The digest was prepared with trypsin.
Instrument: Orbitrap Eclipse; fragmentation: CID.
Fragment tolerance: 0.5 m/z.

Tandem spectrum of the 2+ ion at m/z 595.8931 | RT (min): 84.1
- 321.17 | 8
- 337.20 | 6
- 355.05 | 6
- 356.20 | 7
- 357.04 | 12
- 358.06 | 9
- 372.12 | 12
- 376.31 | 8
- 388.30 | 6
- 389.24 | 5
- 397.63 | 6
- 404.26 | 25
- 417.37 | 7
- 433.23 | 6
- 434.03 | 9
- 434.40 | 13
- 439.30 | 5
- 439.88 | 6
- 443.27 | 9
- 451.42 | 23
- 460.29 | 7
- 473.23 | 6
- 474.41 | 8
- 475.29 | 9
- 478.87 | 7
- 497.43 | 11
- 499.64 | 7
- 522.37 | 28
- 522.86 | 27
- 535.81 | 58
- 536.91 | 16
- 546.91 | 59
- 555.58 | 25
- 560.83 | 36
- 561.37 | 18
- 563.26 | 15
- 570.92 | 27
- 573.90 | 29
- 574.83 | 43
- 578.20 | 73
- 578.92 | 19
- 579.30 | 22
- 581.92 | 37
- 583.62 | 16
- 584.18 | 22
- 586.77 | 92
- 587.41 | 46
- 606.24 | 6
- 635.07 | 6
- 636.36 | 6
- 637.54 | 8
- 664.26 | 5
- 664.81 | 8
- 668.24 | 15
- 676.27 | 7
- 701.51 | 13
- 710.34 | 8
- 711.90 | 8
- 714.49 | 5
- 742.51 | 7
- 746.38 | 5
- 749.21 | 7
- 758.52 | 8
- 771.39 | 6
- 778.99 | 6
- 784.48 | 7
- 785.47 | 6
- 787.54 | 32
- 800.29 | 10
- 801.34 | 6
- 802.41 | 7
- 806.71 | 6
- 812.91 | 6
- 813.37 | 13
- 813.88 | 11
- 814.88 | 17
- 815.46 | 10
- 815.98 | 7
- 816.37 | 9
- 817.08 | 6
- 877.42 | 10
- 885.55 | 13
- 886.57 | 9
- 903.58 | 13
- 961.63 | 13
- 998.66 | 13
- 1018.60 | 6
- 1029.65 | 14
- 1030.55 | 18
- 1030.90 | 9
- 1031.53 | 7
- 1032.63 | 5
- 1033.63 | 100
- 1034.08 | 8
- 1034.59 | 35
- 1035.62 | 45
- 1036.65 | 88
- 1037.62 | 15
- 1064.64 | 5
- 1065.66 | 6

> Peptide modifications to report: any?
Yes, this peptide carries a TMTpro tag on the N-terminus.

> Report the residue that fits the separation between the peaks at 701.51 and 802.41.
The separation is 100.90, consistent with threonine (T) at residue mass 101.05.

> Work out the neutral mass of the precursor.
The value is 1189.772 Da, the product of (m/z − 1.00728) and 2.

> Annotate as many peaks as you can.
376.31,a1
404.26,b1
473.23,y4-NH3
475.29,b2
586.77,precursor-H2O^2
701.51,b4
784.48,b5-H2O
787.54,y7
802.41,b5
885.55,b6-H2O
886.57,b6-H2O+i
903.58,b6
998.66,b7-H2O

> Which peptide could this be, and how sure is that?
[+304.2071]-VALLTTLR
Estimated confidence: 0.90

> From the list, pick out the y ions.
y7.

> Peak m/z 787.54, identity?
The ion y7 gives the peak at m/z 787.54; it corresponds to the last 7 residues (ALLTTLR), charge 1+.

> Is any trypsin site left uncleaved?
Missed cleavages: none.

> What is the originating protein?
Uncharacterized protein (KY5_4892c, A0A291QDM4), residues 193 to 200.